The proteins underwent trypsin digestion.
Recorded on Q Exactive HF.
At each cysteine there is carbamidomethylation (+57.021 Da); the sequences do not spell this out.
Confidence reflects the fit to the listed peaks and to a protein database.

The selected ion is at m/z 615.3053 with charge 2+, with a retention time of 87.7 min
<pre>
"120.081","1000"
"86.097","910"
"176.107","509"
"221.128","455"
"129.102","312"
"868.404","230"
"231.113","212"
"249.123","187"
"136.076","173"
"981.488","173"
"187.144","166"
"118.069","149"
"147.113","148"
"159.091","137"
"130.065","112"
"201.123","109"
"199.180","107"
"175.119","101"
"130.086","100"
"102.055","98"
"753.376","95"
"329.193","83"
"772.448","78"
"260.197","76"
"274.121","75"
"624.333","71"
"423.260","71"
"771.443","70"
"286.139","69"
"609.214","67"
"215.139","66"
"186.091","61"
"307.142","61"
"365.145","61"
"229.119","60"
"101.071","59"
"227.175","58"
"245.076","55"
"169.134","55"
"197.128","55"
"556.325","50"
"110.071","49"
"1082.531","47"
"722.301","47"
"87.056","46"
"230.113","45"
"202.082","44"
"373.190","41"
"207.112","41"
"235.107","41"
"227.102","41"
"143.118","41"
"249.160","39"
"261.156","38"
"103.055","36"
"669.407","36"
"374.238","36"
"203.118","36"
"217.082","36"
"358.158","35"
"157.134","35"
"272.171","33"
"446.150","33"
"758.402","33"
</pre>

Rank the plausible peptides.
1. FTLDESNYIK (99%)

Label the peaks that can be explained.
{"y1": 147.113, "y2": 260.197, "y3": 423.260, "y5": 624.333, "y6": 753.376, "y7": 868.404, "y8": 981.488, "y9": 1082.531, "b2": 249.123, "y1-H2O": 129.102, "y1-NH3": 130.086, "b2-H2O": 231.113, "a2": 221.128, "int. TL-CO": 187.144, "int. TL-H2O": 197.128, "int. LD-CO": 201.123, "int. SN": 202.082, "int. TL": 215.139, "int. ES": 217.082, "int. LD": 229.119, "int. DE": 245.076, "int. LDE": 358.158, "int. SNY": 365.145, "int. DESN": 446.150, "immonium L/I": 86.097, "immonium N": 87.056, "immonium E": 102.055, "immonium F": 120.081, "immonium Y": 136.076}

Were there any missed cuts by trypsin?
Zero.